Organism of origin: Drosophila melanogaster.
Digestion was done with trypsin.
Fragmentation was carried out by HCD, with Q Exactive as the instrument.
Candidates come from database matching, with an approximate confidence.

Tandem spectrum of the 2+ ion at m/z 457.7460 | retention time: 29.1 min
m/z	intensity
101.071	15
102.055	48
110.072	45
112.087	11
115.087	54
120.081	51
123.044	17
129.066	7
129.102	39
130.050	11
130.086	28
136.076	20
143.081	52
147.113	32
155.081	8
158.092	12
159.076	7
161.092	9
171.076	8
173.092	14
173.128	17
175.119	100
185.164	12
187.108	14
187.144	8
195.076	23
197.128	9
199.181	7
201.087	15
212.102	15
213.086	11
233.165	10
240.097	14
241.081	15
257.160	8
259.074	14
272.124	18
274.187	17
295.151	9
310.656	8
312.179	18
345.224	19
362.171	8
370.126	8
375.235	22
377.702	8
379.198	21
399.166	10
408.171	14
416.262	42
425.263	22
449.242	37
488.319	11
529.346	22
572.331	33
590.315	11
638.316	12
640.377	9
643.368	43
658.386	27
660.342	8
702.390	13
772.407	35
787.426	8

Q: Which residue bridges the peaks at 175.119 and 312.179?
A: The interval measures 137.060 and matches histidine (H), residue mass 137.059.

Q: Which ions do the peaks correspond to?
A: 102.055 -> imm. E; 110.072 -> imm. H; 112.087 -> imm. R-NH3; 115.087 -> a2; 120.081 -> imm. F; 143.081 -> b2; 158.092 -> y1-NH3; 175.119 -> y1; 272.124 -> b3; 295.151 -> y2-NH3; 312.179 -> y2; 377.702 -> y6-H2O^2; 425.263 -> y3; 572.331 -> y4; 643.368 -> y5; 772.407 -> y6

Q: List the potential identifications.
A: AAEAFLHR [high, 99%]

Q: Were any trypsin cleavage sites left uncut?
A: Zero missed sites.

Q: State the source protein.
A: RNA cytidine acetyltransferase (l(1)G0020, Q9W3C1), residues 494 to 501 (shared; other genes: 1).

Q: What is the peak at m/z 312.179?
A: The peak at m/z 312.179 is assigned to y2, which represents the last 2 residues (HR), charge 1+.

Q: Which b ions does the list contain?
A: b2 and b3.